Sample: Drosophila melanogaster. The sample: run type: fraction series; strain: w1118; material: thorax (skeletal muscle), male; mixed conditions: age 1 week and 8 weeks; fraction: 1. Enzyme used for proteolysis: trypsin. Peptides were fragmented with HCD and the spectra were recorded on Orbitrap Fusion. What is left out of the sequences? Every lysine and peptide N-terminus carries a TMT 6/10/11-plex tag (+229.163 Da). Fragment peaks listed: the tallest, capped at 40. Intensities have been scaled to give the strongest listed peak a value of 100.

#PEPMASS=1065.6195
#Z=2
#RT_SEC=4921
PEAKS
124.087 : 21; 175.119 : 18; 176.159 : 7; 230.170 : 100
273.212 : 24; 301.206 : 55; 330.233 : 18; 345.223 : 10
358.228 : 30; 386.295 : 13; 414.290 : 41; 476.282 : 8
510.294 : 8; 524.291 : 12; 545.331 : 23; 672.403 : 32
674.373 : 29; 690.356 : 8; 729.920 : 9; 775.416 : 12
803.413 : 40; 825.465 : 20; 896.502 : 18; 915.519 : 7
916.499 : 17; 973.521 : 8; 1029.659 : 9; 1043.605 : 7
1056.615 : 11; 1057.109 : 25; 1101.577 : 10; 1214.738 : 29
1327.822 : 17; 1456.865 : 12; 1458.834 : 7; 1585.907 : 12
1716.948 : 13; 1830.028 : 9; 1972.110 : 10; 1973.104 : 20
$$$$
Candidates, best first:
- ALMEEIGQKPVTLSR, firm
Modifications: only the fixed ones
Mass error: -1.9 ppm
Explained intensity: 76%
Bond coverage: 11 of 14
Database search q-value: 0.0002
Organism: Drosophila melanogaster
Neutral mass: 2129.224 Da
Identified fragments:
175.119 y1
230.170 whole tag
273.212 a1
301.206 b1
386.295 a2
414.290 b2
476.282 y4
545.331 b3
672.403 y6
674.373 b4
729.920 b9++
775.416 a5
803.413 b5
915.519 y14++
916.499 b6
973.521 b7
1029.659 y7
1056.615 p-H2O++
1057.109 p-NH3++
1101.577 b8
1214.738 y9
1327.822 y10
1456.865 y11
1458.834 b9
1585.907 y12
1716.948 y13
1830.028 y14